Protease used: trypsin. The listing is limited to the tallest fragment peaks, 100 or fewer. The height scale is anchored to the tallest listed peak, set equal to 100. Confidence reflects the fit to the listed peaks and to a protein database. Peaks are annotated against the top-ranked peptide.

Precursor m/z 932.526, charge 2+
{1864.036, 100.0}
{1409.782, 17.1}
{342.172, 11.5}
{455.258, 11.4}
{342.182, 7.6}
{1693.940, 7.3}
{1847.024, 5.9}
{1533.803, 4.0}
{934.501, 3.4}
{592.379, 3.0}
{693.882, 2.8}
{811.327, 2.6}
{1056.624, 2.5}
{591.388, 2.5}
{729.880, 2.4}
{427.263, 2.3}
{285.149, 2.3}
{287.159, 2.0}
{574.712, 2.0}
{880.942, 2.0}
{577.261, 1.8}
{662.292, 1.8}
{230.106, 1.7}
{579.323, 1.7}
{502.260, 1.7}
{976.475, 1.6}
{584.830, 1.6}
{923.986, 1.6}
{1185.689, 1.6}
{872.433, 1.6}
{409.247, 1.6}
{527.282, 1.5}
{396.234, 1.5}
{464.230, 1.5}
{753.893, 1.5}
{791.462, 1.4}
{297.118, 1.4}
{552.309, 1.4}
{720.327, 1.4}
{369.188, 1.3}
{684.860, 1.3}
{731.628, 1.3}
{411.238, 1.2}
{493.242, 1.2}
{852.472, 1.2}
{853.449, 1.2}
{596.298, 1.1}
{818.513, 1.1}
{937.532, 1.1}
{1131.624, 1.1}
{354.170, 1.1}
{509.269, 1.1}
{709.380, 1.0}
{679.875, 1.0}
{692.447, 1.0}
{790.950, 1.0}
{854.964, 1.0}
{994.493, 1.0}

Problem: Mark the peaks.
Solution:
mz,ion
591.388,y5
818.513,y7
1056.624,y9
1409.782,y12
1693.940,y15
342.182,b3
455.258,b4
552.309,b5
693.882,b12++
1533.803,b13
684.860,b12-H2O++
427.263,a4
1864.036,p

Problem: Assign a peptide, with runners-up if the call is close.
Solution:
1. (cam)-INGIPQQHTQVLFIAK (confidence 90%)